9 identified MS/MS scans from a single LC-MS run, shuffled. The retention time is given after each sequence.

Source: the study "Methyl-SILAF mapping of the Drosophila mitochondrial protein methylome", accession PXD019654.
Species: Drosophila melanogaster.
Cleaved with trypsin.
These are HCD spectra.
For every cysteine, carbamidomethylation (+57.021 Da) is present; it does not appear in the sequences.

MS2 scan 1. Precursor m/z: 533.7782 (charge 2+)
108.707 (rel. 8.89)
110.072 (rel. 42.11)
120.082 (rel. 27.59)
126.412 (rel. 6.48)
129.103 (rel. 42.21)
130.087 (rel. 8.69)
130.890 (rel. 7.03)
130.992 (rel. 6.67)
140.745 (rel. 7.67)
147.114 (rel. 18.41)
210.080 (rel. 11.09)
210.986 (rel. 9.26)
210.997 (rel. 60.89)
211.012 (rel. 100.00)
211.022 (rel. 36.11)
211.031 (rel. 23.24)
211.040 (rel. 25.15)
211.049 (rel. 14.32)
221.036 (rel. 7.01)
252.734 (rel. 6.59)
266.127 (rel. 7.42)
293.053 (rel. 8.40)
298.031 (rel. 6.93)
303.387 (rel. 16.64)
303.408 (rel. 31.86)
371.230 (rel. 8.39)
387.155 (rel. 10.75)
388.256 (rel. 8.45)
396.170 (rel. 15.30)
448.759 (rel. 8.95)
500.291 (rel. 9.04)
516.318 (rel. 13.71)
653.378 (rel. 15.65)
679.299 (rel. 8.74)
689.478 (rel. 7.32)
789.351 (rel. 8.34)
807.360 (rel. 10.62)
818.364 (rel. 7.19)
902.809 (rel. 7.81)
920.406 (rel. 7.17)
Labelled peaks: y_1 +K (147.114), y_3 +QI (388.256), y_4 +Q (516.318), y_5 +H (653.378), b_5 (679.299), b_6 +Q (807.360), y_1-H2O (129.103), y_1-NH3 (130.087), y_3-NH3 (371.230), b_3-H2O (396.170), b_6-H2O (789.351), Imm-H (110.072), Imm-F (120.082)
Putative peptide: EFHHQQIK, 99%
tR = 38.8 min

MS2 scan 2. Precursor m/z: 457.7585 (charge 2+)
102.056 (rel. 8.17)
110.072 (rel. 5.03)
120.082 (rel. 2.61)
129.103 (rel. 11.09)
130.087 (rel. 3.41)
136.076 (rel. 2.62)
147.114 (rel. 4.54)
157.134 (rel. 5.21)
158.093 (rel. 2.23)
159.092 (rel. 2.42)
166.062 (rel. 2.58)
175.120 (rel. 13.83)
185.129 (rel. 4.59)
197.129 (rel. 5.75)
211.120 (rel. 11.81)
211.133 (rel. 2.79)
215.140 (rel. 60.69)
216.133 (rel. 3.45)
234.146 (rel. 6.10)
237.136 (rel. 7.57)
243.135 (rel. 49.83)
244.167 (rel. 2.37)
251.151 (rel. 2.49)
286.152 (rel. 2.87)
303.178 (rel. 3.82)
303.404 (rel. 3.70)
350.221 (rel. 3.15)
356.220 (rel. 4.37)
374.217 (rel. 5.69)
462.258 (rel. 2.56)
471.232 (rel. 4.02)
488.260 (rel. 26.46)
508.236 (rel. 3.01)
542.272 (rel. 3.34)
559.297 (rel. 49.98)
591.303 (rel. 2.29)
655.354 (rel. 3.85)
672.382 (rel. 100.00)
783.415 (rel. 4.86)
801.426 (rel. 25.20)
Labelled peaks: y_1 +R (175.120), y_2 +Q (303.178), y_3 +A (374.217), y_4 +N (488.260), y_5 +A (559.297), y_6 +L (672.382), y_7 +E (801.426), b_2 +LE (243.135), b_3 +L (356.220), y_1-NH3 (158.093), y_2-NH3 (286.152), y_4-NH3 (471.232), y_5-NH3 (542.272), y_6-NH3 (655.354), y_7-H2O (783.415), a_2 (215.140), int. LA-CO (157.134), int. LA (185.129), Imm-E (102.056)
Putative peptide: LELANAQR, 99%
tR = 59.1 min

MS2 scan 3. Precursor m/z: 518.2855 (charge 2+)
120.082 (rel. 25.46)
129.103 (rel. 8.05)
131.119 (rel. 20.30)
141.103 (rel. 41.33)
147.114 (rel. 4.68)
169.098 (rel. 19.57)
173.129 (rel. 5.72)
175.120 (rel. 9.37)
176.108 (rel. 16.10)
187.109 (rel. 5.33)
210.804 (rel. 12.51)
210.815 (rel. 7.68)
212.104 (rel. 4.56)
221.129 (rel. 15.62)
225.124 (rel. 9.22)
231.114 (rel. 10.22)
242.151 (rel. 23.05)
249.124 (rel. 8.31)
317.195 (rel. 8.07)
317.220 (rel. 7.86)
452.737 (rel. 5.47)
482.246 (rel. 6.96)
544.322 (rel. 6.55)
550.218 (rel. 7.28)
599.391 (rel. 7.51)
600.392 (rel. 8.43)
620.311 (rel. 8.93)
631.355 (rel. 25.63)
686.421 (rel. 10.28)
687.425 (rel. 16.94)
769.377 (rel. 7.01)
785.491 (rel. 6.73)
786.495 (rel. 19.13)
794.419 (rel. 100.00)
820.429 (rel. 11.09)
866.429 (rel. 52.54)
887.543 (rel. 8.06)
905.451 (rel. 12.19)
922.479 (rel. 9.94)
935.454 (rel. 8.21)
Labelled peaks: y_1 +R (175.120), y_3 +AA (317.195), y_5 +NI (544.322), y_6 +S (631.355), y_7 +Y (794.419), y_8 +Q (922.479), b_2 +IQ (242.151), y_8-NH3 (905.451), y_8-H2O++ (452.737), b_2-NH3 (225.124)
Putative peptide: IQYSNIAAR, 99%
tR = 67.1 min

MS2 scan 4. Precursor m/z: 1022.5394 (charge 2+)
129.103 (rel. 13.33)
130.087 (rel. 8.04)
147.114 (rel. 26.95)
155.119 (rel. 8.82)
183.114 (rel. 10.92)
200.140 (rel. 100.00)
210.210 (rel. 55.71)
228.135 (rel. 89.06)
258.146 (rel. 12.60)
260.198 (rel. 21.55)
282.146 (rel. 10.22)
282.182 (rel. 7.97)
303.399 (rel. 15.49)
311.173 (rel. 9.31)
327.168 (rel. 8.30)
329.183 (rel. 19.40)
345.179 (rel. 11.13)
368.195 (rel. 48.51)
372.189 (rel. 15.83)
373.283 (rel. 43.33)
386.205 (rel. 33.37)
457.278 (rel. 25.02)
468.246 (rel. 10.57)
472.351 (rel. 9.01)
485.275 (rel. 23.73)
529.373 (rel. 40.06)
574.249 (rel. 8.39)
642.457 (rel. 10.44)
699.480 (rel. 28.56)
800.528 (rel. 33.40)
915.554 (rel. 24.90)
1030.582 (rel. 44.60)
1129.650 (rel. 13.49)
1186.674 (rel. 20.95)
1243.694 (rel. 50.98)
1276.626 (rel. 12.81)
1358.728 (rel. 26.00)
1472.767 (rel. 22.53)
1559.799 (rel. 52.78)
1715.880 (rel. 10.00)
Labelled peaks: y_1 +K (147.114), y_2 +I (260.198), y_3 +L (373.283), y_4 +V (472.351), y_5 +G (529.373), y_6 +L (642.457), y_7 +G (699.480), y_8 +T (800.528), y_9 +D (915.554), y_10 +D (1030.582), y_11 +V (1129.650), y_12 +G (1186.674), y_13 +G (1243.694), y_14 +N(deam) (1358.728), y_15 +N (1472.767), y_16 +S (1559.799), y_18 +GV (1715.880), b_2 +NI (228.135), b_3 +T (329.183), b_4 +G (386.205), b_5 +V (485.275), y_1-H2O (129.103), y_1-NH3 (130.087), b_3-H2O (311.173), b_4-H2O (368.195), b_5-NH3 (468.246), a_2 (200.140), a_5 (457.278), int. TGV (258.146), int. TGVS (345.179)
Putative peptide: NITGVSNN(deam)GGVDDTGLGVLIK, 98%
tR = 118.8 min

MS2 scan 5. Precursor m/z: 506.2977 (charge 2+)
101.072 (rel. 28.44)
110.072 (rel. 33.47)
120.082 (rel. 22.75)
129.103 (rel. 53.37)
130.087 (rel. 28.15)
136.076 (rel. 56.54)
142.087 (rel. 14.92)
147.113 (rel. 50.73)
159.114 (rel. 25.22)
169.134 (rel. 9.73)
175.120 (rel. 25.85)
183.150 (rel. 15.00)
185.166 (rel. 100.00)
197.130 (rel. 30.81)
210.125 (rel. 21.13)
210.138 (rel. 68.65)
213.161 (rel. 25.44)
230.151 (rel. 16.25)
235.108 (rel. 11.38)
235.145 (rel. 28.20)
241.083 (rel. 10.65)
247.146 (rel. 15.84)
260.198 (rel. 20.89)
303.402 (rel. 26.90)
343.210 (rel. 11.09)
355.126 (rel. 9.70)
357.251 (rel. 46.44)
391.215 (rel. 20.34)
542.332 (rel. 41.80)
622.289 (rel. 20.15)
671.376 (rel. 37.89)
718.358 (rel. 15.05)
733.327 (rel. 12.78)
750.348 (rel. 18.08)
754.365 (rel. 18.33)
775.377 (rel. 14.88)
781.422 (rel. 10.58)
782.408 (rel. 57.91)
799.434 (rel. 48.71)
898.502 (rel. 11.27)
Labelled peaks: y_1 +K (147.113), y_2 +I (260.198), y_3 +P (357.251), y_6 +GGA (542.332), y_7 +E (671.376), y_8 +Q (799.434), y_9 +V (898.502), b_2 +LV (213.161), y_1-H2O (129.103), y_1-NH3 (130.087), y_8-H2O (781.422), y_8-NH3 (782.408), y_8-H2O++ (391.215), a_2 (185.166), Imm-Q (101.072)
Putative peptide: LVQEGGAPIK, 99%
tR = 57.4 min

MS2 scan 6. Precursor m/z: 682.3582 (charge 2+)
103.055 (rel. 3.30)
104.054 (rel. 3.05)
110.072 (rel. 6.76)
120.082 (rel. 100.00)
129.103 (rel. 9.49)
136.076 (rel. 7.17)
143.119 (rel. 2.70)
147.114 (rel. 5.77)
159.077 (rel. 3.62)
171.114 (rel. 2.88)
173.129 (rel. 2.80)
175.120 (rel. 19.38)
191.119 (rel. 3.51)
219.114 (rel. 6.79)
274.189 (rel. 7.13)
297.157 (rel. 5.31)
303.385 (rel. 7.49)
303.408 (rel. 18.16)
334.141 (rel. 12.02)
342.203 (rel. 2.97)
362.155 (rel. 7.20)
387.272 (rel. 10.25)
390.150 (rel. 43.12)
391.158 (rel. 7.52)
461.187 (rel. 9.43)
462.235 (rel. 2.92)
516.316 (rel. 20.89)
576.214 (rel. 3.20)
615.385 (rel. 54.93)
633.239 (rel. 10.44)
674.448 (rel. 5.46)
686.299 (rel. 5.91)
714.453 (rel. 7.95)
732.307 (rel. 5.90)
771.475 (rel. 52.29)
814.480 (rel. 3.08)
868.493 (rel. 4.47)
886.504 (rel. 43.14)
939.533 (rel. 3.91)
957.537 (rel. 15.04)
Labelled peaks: y_1 +R (175.120), y_2 +V (274.189), y_3 +L (387.272), y_4 +E (516.316), y_5 +V (615.385), y_6 +V (714.453), y_7 +G (771.475), y_8-NH3 (868.493), y_9-NH3 (939.533), b_3-H2O (390.150), b_4-H2O (461.187), b_5-NH3 (576.214), b_6-NH3 (633.239), b_7-NH3 (732.307), int. FA-CO (191.119), int. FA (219.114), int. VEL (342.203), Imm-M (104.054), Imm-F (120.082)
Putative peptide: EMFANGVVELVR, 99%
tR = 137.2 min

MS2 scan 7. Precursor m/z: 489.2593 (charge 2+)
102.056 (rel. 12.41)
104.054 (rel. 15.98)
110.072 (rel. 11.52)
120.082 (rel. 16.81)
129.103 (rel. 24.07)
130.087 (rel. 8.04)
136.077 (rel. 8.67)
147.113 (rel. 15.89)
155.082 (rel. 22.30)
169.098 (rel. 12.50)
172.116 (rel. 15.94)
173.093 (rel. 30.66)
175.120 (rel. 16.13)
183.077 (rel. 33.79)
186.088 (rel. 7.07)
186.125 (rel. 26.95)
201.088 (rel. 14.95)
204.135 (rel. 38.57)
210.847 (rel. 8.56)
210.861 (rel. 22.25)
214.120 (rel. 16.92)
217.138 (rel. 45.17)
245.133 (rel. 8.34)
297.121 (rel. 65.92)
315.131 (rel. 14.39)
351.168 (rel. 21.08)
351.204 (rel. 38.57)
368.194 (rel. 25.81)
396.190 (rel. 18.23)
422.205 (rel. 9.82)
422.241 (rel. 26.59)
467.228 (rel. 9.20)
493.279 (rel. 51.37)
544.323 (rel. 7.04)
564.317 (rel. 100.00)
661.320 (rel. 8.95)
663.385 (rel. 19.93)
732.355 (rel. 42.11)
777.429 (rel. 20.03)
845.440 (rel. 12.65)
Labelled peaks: y_1 +K (147.113), y_2 +G (204.135), y_3 +F (351.204), y_4 +A (422.241), y_5 +A (493.279), y_6 +A (564.317), y_7 +V (663.385), y_8 +N (777.429), b_2 +EA (201.088), b_3 +N (315.131), y_1-H2O (129.103), y_1-NH3 (130.087), y_2-H2O (186.125), b_2-H2O (183.077), b_3-H2O (297.121), b_4-H2O (396.190), b_5-H2O (467.228), a_1 (102.056), a_2 (173.093), int. AN (186.088), int. NV (214.120), Imm-F (120.082)
Putative peptide: EANVAAAFGK, 99%
tR = 74.7 min

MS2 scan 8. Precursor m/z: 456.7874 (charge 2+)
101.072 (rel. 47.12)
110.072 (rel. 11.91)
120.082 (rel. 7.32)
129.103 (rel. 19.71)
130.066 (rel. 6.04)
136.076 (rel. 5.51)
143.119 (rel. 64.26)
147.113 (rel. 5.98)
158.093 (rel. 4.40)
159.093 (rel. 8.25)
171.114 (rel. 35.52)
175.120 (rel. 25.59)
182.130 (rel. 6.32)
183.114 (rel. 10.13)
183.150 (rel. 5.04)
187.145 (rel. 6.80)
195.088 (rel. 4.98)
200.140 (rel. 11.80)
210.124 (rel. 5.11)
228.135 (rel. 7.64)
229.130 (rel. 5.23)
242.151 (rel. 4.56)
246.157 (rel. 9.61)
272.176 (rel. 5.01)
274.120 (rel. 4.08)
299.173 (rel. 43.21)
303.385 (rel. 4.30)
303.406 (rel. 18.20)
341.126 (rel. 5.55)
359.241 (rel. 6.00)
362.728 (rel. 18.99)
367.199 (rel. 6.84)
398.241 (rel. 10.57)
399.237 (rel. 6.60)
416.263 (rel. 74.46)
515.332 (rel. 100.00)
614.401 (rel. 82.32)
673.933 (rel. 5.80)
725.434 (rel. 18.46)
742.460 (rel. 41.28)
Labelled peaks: y_1 +R (175.120), y_2 +A (246.157), y_3 +L (359.241), y_4 +G (416.263), y_5 +V (515.332), y_6 +V (614.401), y_7 +Q (742.460), b_2 +GL (171.114), b_3 +Q (299.173), b_4 +V (398.241), y_1-NH3 (158.093), y_2-NH3 (229.130), y_4-NH3 (399.237), y_7-NH3 (725.434), a_2 (143.119), int. QV-CO (200.140), int. QV (228.135), int. LQ (242.151), Imm-Q (101.072)
Putative peptide: GLQVVGLAR, 99%
tR = 86.8 min

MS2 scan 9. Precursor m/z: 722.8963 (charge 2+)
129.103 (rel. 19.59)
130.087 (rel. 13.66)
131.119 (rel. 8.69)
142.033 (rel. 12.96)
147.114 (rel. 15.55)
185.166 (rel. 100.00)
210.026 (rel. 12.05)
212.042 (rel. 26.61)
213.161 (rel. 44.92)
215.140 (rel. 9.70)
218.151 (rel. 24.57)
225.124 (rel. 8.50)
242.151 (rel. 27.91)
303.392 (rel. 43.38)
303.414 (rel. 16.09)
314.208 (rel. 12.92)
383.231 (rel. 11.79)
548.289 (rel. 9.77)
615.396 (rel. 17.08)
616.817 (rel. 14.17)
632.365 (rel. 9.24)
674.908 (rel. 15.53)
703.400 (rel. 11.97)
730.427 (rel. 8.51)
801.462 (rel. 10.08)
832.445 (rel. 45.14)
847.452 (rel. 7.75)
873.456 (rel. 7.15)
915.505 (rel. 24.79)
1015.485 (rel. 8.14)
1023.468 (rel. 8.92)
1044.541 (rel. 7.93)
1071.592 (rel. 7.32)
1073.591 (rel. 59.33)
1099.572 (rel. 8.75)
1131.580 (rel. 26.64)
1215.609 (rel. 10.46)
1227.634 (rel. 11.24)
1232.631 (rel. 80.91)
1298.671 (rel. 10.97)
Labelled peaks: y_1 +K (147.114), y_2 +A (218.151), y_5 +RIQ (615.396), y_6 +N(deam) (730.427), y_7 +A (801.462), y_8 +N (915.505), y_9 +E (1044.541), y_10 +S (1131.580), y_11 +T (1232.631), y_11++ (616.817), b_2 +VI (213.161), b_3 +T (314.208), b_10 (1099.572), b_11 +Q (1227.634), b_12 +A (1298.671), y_1-H2O (129.103), y_1-NH3 (130.087), y_11-NH3 (1215.609), b_4-H2O (383.231), a_2 (185.166), int. IT (215.140), int. IQ (242.151)
Putative peptide: VITSENAN(deam)RIQAK, 99%
tR = 55.3 min